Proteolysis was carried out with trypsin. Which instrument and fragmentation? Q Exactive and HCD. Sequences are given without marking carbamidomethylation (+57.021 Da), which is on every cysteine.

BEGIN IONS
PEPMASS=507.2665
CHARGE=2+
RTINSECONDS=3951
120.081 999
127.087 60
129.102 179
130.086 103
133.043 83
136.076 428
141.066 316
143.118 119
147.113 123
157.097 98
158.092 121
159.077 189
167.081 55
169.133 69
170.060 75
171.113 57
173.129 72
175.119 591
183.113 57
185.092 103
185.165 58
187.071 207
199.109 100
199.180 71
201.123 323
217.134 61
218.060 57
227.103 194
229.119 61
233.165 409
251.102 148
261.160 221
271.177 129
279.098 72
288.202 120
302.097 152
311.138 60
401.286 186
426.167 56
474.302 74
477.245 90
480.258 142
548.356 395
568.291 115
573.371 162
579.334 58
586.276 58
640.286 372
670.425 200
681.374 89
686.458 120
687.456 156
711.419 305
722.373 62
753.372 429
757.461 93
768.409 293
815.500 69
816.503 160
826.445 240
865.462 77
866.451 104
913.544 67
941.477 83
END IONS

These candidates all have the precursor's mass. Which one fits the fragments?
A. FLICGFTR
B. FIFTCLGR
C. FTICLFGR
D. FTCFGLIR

Candidate A.

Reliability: 99%
Ions assigned: immonium F 120.081, y1 175.119, y6 753.372, a2 233.165, y5 640.286, b2 261.160, y4 480.258, y1-NH3 158.092, y7 866.451, immonium C(cam) 133.043
Probable co-eluting peptide: ADDYFLLR (2+, m/z 506.76): b2 187.071, y2 288.202, b3 302.097, y3 401.286, y4 548.356, y5 711.419, y6 826.445, y7 941.477